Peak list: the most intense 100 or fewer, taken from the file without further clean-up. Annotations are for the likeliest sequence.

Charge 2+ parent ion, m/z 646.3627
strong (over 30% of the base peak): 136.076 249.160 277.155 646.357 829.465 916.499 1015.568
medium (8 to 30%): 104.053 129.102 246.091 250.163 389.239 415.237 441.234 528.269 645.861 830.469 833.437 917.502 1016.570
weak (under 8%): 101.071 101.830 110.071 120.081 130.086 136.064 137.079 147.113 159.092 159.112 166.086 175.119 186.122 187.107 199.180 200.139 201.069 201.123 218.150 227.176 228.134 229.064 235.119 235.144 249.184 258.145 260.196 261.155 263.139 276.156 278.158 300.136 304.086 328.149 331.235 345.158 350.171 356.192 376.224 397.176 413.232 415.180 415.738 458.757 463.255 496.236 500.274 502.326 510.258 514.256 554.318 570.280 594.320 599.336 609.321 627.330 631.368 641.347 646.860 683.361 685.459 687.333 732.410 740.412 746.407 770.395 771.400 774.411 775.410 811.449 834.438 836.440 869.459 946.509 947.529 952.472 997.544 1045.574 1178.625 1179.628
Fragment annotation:
* 147.113 = y1
* 276.156 = y2
* 389.239 = y3
* 502.326 = y4
* 631.368 = y5
* 732.410 = y6
* 829.465 = y7
* 415.237 = y7++
* 916.499 = y8
* 458.757 = y8++
* 1015.568 = y9
* 1178.625 = y10
* 277.155 = b2
* 376.224 = b3
* 463.255 = b4
* 129.102 = y1-H2O
* 130.086 = y1-NH3
* 258.145 = y2-H2O
* 811.449 = y7-H2O
* 249.160 = a2
* 646.357 = prec++
* 159.112 = int(VS-CO)
* 187.107 = int(VS)
* 199.180 = int(II-CO)
* 227.176 = int(II)
* 235.144 = int(YV-CO)
* 263.139 = int(YV)
* 328.149 = int(PTE)
* 350.171 = int(YVS)
* 415.180 = int(SPTE)
* 441.234 = int(PTEI)
* 554.318 = int(PTEII)
* 683.361 = int(PTEIIE)
* 136.076 = imm. Y
* 137.079 = imm. Y isotope
* 250.163 = a2 isotope
* 278.158 = b2 isotope
* 415.738 = y7++ isotope
* 646.860 = prec++ isotope
* 830.469 = y7 isotope
* 917.502 = y8 isotope
* 1016.570 = y9 isotope
* 1179.628 = y10 isotope
Putative peptide: IYVSPTEIIEK [almost certain]
Calculated mass: 1290.7071 Da; Mass error: +2.9 ppm; Matched intensity: 74%; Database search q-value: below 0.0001; Measured neutral mass: 1290.711 Da

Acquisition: Sample from Maribacter sp. MAR_2009_72. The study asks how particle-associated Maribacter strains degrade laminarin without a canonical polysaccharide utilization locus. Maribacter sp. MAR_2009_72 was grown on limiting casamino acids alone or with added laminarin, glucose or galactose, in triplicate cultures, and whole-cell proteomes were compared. Sample details: strain: MAR_2009_72 (DSM 29384); material: cells; medium: HaHa_100V with 0.3 g/L casamino acids; treatment: galactose; dose: 2 g/L; time: harvest at OD600 0.25. Digest: trypsin. Precursors were fragmented using HCD; instrument: Q Exactive HF.